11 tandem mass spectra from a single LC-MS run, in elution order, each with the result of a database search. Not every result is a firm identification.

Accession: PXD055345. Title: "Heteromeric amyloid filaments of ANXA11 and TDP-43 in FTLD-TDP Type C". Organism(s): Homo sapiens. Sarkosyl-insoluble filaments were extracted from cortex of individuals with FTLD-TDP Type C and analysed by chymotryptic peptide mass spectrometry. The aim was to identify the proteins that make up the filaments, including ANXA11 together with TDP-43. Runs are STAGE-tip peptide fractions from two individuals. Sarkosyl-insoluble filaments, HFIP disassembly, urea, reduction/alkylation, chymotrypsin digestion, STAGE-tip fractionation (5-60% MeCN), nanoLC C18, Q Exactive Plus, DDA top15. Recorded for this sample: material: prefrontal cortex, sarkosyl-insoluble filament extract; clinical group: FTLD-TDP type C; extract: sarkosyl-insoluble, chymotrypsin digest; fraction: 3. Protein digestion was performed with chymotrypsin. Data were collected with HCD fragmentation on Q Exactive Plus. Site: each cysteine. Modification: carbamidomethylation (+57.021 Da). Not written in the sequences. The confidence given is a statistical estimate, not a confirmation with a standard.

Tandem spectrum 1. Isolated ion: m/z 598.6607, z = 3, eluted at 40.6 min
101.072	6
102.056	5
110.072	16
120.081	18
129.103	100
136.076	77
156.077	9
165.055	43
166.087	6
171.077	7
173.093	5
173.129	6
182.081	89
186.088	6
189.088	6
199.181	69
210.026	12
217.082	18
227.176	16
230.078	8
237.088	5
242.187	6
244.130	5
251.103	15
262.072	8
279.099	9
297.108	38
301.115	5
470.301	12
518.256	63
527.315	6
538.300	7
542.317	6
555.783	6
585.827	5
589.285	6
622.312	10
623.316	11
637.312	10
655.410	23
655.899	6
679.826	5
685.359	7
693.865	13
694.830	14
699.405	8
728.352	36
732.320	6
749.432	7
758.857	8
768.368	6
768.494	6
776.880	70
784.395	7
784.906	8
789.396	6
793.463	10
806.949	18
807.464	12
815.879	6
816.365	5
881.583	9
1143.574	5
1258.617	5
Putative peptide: LIKDGKLIKNN(deam)ASTDY
ID confidence: tentative, 50%
Could also be: LIKDGKLIKN(deam)NASTDY (tentative, 45%)
Taxon: Homo sapiens
Marked peaks for the leading candidate: {"136.076": "immonium Y", "182.081": "y1+", "199.181": "a2+", "227.176": "b2+", "279.099": "y2-H2O+", "297.108": "y2+", "301.115": "internal NN(deam)A", "470.301": "b4+", "527.315": "b5+", "655.410": "b6+", "749.432": "b14++", "768.494": "b7+", "784.395": "y14++", "806.949": "b15++", "881.583": "b8+"}

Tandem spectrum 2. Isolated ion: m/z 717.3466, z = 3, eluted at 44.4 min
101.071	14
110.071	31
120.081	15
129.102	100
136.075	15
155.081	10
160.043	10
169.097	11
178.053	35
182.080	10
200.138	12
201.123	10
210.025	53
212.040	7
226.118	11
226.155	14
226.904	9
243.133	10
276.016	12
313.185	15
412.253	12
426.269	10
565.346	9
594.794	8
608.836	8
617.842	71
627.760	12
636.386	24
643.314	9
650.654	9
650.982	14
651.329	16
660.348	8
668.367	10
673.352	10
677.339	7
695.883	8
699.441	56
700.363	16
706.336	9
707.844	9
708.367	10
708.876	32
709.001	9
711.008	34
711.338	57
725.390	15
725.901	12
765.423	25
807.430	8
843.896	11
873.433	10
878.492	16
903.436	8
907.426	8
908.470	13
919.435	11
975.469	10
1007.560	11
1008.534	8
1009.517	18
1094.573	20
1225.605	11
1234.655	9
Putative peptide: QAHKNCGQMSEIEAKVRY picked at isotope +1
ID confidence: fairly confident, 90%
Could also be: QAHKN(deam)CGQMSEIEAKVRY (doubtful, 10%)
Formula: C89H145N29O29S2
Intensity explained: 28%
Taxon: Homo sapiens
Residues the ladder does not order: Q1-A2, H3-G7, K15-R17
Marked peaks for the leading candidate: {"101.071": "a1+", "110.071": "immonium H", "136.075": "immonium Y", "182.080": "y1+", "565.346": "y4+", "627.760": "b11-NH3++", "636.386": "y5+", "677.339": "y11++", "711.008": "prec-H2O+++", "711.338": "prec-NH3+++", "765.423": "y6+", "878.492": "y7+", "975.469": "y16++", "1007.560": "y8+", "1094.573": "y9+", "1225.605": "y10+"}

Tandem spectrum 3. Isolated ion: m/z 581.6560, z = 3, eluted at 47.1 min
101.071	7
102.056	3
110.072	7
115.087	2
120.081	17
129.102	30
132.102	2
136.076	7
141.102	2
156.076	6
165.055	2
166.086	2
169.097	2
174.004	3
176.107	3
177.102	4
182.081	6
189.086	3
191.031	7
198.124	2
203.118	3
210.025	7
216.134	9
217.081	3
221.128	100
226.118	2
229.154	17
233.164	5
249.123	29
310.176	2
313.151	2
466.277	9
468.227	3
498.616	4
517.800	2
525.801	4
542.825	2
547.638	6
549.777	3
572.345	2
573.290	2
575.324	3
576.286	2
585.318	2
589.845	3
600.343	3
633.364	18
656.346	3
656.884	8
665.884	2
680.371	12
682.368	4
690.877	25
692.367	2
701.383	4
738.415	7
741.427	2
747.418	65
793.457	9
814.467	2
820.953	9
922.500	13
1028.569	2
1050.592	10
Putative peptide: TFLN(deam)SKKEIVDRKY picked at isotope +1
ID confidence: fairly confident, 90%
Formula: C79H128N20O24
Intensity explained: 69%
Taxon: Homo sapiens
Residues the ladder does not order: V10-D11
Marked peaks: {"102.056": "immonium E", "120.081": "immonium F", "136.076": "immonium Y", "182.081": "y1+", "198.124": "internal SK-H2O", "216.134": "internal SK", "221.128": "a2+", "249.123": "b2+", "310.176": "y2+", "466.277": "y3+", "498.616": "y12+++", "525.801": "y8++", "547.638": "y13+++", "589.845": "y9++", "633.364": "y10++", "680.371": "y5+", "682.368": "y11-NH3++", "690.877": "y11++", "692.367": "b6+", "738.415": "y12-H2O++", "747.418": "y12++", "793.457": "y6+", "820.953": "y13++", "922.500": "y7+", "1050.592": "y8+"}

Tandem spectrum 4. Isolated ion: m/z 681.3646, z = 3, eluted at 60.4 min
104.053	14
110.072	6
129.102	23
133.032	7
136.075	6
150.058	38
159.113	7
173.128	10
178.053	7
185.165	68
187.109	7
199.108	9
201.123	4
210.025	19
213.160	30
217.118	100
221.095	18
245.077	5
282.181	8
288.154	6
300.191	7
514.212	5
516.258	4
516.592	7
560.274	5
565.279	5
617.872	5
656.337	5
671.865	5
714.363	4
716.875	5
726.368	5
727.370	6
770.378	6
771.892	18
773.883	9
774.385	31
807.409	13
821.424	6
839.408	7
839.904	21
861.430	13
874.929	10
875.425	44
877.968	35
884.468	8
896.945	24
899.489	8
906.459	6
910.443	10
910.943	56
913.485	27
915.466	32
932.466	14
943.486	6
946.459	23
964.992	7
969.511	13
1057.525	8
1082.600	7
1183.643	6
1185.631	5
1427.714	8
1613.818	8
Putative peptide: IVSVDETIKNPRSTVDAPT
ID confidence: fairly confident, 90%
Formula: C87H148N24O32
Intensity explained: 38%
Taxon: Homo sapiens
Termini: one end was not made by the enzyme
Residues the ladder does not order: V4-I8, P11-D16, P18-T19
Marked peaks: {"185.165": "a2+", "199.108": "y2-H2O+", "213.160": "b2+", "217.118": "y2+", "282.181": "b3-H2O+", "288.154": "y3+", "300.191": "b3+", "656.337": "internal PRSTVD", "726.368": "b7-H2O+", "877.968": "b16++", "906.459": "y17-H2O++", "913.485": "b17++", "915.466": "y17++", "943.486": "y9+", "964.992": "y18++", "1057.525": "y10+", "1185.631": "y11+"}

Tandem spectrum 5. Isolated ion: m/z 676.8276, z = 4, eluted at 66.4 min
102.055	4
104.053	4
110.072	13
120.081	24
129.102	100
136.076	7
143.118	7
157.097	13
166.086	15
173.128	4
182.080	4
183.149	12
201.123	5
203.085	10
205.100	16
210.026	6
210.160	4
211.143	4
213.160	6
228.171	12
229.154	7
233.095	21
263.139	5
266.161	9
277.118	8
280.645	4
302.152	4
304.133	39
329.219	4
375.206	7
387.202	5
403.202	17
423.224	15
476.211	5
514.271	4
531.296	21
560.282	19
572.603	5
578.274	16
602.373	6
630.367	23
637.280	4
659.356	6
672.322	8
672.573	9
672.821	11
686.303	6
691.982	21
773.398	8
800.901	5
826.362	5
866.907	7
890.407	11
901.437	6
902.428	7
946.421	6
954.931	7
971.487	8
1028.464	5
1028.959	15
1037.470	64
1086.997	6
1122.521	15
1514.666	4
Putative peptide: KVTMAVPEDLREACSNENVHKEF picked at isotope +1
ID confidence: confident, 99%
Formula: C114H183N33O39S2
Intensity explained: 69%
Taxon: Homo sapiens
Residues the ladder does not order: K1-V2, P7-D9, L10-C14, S15-N16, K21-E22
Marked peaks: {"102.055": "immonium E", "104.053": "immonium M", "110.072": "immonium H", "120.081": "immonium F", "166.086": "y1+", "173.128": "internal VT-CO", "201.123": "internal VT", "203.085": "internal MA", "205.100": "internal TM-CO", "210.160": "b2-H2O+", "211.143": "b2-NH3+", "228.171": "b2+", "233.095": "internal TM", "266.161": "internal HK", "277.118": "y2-H2O+", "280.645": "y4++", "302.152": "internal MAV", "304.133": "internal TMA", "329.219": "b3+", "387.202": "y6++", "403.202": "internal VTMA", "423.224": "y3+", "514.271": "b5-NH3+", "531.296": "b5+", "560.282": "y4+", "578.274": "y14+++", "602.373": "a6+", "630.367": "b6+", "659.356": "y5+", "672.322": "prec-NH3++++", "672.573": "prec-NH3++++ iso1", "672.821": "prec-NH3++++ iso2", "691.982": "y17+++", "773.398": "y6+", "800.901": "b14++", "866.907": "y14++", "901.437": "b16++", "971.487": "b9+", "1028.464": "y17-H2O++", "1028.959": "y17-NH3++", "1037.470": "y17++", "1086.997": "y18++", "1122.521": "y19++"}

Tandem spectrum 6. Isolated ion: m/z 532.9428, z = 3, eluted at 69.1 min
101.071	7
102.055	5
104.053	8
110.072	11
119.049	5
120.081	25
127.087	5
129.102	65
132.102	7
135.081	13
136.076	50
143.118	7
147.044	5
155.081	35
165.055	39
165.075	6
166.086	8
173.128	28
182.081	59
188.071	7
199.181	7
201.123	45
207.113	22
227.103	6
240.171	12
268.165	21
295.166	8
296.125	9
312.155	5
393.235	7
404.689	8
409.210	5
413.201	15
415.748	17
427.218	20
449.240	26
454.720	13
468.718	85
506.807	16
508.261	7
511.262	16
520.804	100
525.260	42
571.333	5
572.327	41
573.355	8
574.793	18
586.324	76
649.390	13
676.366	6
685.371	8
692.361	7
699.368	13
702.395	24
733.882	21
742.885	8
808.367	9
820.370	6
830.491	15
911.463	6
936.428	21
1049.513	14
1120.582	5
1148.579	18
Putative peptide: RHVN(deam)GQDQIVPGLY
ID confidence: fairly confident, 95%
Formula: C70H109N21O22
Intensity explained: 34%
Taxon: Homo sapiens
Residues the ladder does not order: R1-V3, G5-D7, P11-G12
Marked peaks: {"101.071": "immonium Q", "110.072": "immonium H", "136.076": "immonium Y", "182.081": "y1+", "268.165": "internal PGL", "295.166": "y2+", "393.235": "b3+", "404.689": "b7++", "449.240": "y4+", "468.718": "b8++", "508.261": "b4+", "525.260": "b9++", "574.793": "b10++", "699.368": "b13-H2O++", "808.367": "b7+", "936.428": "b8+", "1049.513": "b9+", "1120.582": "a10+", "1148.579": "b10+"}

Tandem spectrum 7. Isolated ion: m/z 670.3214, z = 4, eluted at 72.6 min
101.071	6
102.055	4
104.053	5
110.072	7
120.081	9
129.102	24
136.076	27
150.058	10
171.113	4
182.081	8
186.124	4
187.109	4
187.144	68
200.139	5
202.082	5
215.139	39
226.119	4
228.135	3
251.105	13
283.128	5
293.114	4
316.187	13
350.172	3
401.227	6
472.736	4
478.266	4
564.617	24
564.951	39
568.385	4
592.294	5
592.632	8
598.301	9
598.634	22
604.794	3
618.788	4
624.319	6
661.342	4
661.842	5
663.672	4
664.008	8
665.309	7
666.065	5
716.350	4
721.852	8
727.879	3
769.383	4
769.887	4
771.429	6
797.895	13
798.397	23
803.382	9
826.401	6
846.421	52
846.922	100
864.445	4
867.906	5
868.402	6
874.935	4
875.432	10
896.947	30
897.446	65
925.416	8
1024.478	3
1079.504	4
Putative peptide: SNKEKEIDEYITQARDKSYETM
ID confidence: fairly confident, 90%
Formula: C113H180N30O43S
Intensity explained: 17%
Taxon: Homo sapiens
Termini: one end was not made by the enzyme
Residues the ladder does not order: S1-N2, K3-E6, T12-E20
Marked peaks: {"101.071": "immonium Q", "102.055": "immonium E", "104.053": "immonium M", "136.076": "immonium Y", "150.058": "y1+", "202.082": "b2+", "251.105": "y2+", "350.172": "b6-NH3++", "472.736": "b8++", "618.788": "b10++", "665.309": "y11++", "666.065": "prec-NH3++++", "716.350": "b6+", "721.852": "y12++", "803.382": "y13++", "826.401": "y20+++", "867.906": "y14++", "868.402": "y14++ iso1", "925.416": "y15++"}

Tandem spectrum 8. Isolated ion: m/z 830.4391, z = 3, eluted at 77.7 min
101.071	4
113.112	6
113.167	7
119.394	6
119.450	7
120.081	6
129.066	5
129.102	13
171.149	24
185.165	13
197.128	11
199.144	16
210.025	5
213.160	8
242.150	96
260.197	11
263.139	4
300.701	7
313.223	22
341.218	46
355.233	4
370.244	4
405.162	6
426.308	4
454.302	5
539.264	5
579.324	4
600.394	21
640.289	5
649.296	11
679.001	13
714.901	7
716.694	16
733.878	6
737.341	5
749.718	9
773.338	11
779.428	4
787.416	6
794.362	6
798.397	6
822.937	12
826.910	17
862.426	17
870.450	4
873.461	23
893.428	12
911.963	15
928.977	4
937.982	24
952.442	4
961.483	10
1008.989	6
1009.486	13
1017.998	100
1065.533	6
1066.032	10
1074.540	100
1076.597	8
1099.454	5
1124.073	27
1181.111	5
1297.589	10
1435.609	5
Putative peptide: GALVICETSEQKTNLEDVGRRL picked at isotope +1
ID confidence: fairly confident, 90%
Formula: C103H178N32O37S
Intensity explained: 63%
Taxon: Homo sapiens
Residues the ladder does not order: G1-A2, S9-E10, Q11-D17, V18-L22
Marked peaks: {"101.071": "a2+", "129.066": "b2+", "185.165": "internal LV-CO", "213.160": "internal LV", "242.150": "b3+", "300.701": "y5++", "313.223": "a4+", "341.218": "b4+", "426.308": "a5+", "454.302": "b5+", "600.394": "y5+", "714.901": "y12++", "749.718": "y19+++", "787.416": "y20+++", "822.937": "y14++", "873.461": "y15++", "928.977": "y16-H2O++", "937.982": "y16++", "1008.989": "y17-H2O++", "1009.486": "y17-NH3++", "1017.998": "y17++", "1065.533": "y18-H2O++", "1066.032": "y18-NH3++", "1074.540": "y18++", "1124.073": "y19++"}

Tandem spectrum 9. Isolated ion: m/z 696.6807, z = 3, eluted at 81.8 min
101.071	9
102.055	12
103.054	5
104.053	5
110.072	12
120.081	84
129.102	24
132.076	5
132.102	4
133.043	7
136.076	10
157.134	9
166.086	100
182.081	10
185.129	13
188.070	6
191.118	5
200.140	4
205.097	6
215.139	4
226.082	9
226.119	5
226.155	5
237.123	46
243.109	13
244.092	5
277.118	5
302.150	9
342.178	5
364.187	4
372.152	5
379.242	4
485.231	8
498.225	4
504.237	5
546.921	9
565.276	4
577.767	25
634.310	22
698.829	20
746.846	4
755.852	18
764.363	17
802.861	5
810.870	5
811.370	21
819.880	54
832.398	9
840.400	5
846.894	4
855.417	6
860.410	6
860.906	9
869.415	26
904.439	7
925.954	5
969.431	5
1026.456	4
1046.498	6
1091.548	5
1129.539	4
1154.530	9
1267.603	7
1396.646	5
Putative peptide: KLHACTEEGQLENQVIAF picked at isotope +1
ID confidence: confident, 99%
Formula: C90H143N25O30S
Intensity explained: 75%
Taxon: Homo sapiens
Residues the ladder does not order: K1-H3, A4-E7
Marked peaks: {"101.071": "immonium Q", "102.055": "immonium E", "110.072": "immonium H", "120.081": "immonium F", "133.043": "immonium C(cam)", "157.134": "internal IA-CO", "166.086": "y1+", "185.129": "internal IA", "226.082": "internal EN-H2O", "237.123": "y2+", "243.109": "internal NQ", "244.092": "internal EN", "342.178": "internal NQV", "372.152": "internal ENQ", "379.242": "b3+", "485.231": "b8++", "577.767": "b10++", "634.310": "b11++", "698.829": "b12++", "746.846": "b13-H2O++", "755.852": "b13++", "810.870": "b14-H2O++", "811.370": "b14-NH3++", "819.880": "b14++", "840.400": "b7+", "860.410": "b15-H2O++", "860.906": "b15-NH3++", "869.415": "b15++", "925.954": "b16++", "969.431": "b8+", "1026.456": "b9+", "1154.530": "b10+", "1267.603": "b11+", "1396.646": "b12+"}

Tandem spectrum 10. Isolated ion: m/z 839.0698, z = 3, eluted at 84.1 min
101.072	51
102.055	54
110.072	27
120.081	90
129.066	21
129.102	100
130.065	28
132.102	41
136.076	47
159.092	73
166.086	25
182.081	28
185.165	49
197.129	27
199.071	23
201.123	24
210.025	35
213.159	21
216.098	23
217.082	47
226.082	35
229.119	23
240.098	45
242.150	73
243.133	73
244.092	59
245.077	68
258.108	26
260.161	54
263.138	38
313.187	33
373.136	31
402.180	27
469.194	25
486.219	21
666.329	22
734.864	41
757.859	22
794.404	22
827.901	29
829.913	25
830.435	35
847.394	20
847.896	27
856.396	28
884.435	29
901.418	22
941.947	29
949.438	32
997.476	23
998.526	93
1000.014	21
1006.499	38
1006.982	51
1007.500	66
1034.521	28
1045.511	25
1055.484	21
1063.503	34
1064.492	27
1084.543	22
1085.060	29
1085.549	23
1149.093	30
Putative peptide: ENPSKCPSLKQAQDQWLDEQL picked at isotope +1
ID confidence: fairly confident, 90%
Formula: C107H168N30O38S
Intensity explained: 35%
Taxon: Homo sapiens
Residues the ladder does not order: E1-N2, P3-Q13, D14-Q15, L17-D18
Marked peaks: {"101.072": "immonium Q", "102.055": "a1+", "132.102": "y1+", "159.092": "immonium W", "216.098": "a2+", "226.082": "b2-H2O+", "242.150": "y2-H2O+", "243.133": "y2-NH3+", "244.092": "b2+", "260.161": "y2+", "313.187": "internal PSK", "373.136": "internal DEQ", "486.219": "y4-H2O+", "734.864": "b13++", "847.394": "b15-H2O++", "847.896": "b15-NH3++", "856.396": "b15++", "949.438": "b16++", "997.476": "b17-NH3++", "1063.503": "b18++"}

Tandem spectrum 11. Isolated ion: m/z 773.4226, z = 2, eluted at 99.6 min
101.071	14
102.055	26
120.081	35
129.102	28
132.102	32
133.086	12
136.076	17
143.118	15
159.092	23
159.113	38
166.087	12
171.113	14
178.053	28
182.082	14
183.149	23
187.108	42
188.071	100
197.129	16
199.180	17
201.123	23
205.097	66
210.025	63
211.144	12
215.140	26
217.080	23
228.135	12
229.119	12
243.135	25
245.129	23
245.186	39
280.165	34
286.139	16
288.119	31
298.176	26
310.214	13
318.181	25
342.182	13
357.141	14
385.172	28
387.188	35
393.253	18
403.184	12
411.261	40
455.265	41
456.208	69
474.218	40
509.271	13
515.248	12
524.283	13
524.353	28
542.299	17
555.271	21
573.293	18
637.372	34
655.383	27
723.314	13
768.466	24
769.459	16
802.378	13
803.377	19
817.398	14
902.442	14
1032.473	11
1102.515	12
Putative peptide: SVTDAVPFPISLIW picked at isotope +1
ID confidence: confident, 99%
Formula: C75H113N15O20
Intensity explained: 44%
Taxon: Homo sapiens
Residues the ladder does not order: S1-V2, T3-D4, P7-F8, P9-L12
Marked peaks: {"120.081": "immonium F", "159.092": "immonium W", "159.113": "a2+", "187.108": "b2+", "205.097": "y1+", "280.165": "internal PIS-H2O", "286.139": "internal DAV", "288.119": "internal TDA", "298.176": "internal PIS", "318.181": "y2+", "342.182": "internal PFP", "385.172": "b4-H2O+", "387.188": "internal VTDA", "403.184": "b4+", "411.261": "internal PISL", "455.265": "internal PFPI", "456.208": "b5-H2O+", "474.218": "b5+", "542.299": "internal PFPIS", "555.271": "b6-H2O+", "573.293": "b6+", "655.383": "internal PFPISL", "817.398": "b8+"}